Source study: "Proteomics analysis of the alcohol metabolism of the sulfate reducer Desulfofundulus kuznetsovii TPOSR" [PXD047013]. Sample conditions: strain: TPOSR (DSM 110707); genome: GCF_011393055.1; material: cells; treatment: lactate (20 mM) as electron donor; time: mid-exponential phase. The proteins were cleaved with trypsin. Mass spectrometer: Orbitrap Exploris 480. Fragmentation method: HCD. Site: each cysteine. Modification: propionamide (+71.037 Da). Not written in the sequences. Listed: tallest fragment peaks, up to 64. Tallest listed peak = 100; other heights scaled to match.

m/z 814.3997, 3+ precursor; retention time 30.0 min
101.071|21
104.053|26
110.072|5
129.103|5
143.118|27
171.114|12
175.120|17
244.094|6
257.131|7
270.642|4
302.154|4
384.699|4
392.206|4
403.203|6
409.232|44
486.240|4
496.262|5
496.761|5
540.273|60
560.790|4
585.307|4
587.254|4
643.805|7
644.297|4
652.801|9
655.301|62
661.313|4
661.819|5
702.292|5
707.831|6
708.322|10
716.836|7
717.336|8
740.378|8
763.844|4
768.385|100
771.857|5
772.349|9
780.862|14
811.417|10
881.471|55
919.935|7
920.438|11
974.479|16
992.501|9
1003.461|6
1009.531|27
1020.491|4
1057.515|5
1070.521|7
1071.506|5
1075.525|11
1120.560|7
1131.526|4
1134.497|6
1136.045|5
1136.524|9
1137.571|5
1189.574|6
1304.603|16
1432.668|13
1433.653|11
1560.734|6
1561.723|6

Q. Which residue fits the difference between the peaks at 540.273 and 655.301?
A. The residue matching the gap of 115.028 is aspartate (D), residue mass 115.027.

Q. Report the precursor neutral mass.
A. Mass (neutral) 2440.177 Da, computed as (m/z − 1.00728) × 3.

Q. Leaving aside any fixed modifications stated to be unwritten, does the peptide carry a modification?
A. No reportable modification.

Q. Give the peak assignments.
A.
768.385	y6
655.301	y5
540.273	y4
881.471	y7
409.232	y3
1009.531	y8
143.118	a2
104.053	M immonium
101.071	Q immonium
175.120	y1
1304.603	b12
974.479	b9
780.862	b14^2
1432.668	b13
171.114	b2
920.438	y15^2+i
1075.525	b10
708.322	b13-NH3^2
811.417	b8
652.801	b12^2
992.501	y8-NH3
772.349	b14-NH3^2
740.378	b7
717.336	b13^2+i
919.935	y15^2
643.805	b12-H2O^2
1120.560	y9-NH3
1070.521	y18^2
716.836	b13^2
244.094	internal DQ
1189.574	b11
707.831	b13-H2O^2
403.203	b4
496.761	y8-H2O^2+i
110.072	H immonium
1057.515	b10-H2O
771.857	b14-H2O^2
496.262	y8-H2O^2
1136.045	y19^2
270.642	y4^2
486.240	b5-H2O
302.154	b3
392.206	y3-NH3
384.699	y6^2
644.297	b12-NH3^2
560.790	y9-NH3^2
585.307	b6-H2O

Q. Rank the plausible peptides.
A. {"GLMTTVHAYTNDQQILDMPHR": "99%"}

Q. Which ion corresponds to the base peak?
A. m/z 768.385: y6, the last 6 residues (LDMPHR), charge 1+.

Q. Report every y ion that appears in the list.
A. y1, y3, y4, y5, y6, y7, y8, y15, y18 and y19.

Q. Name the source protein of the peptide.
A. Glyceraldehyde-3-phosphate dehydrogenase (SAMN02745219_00590, A0A1M6C463, Desulfofundulus thermosubterraneus), residues 181 to 201.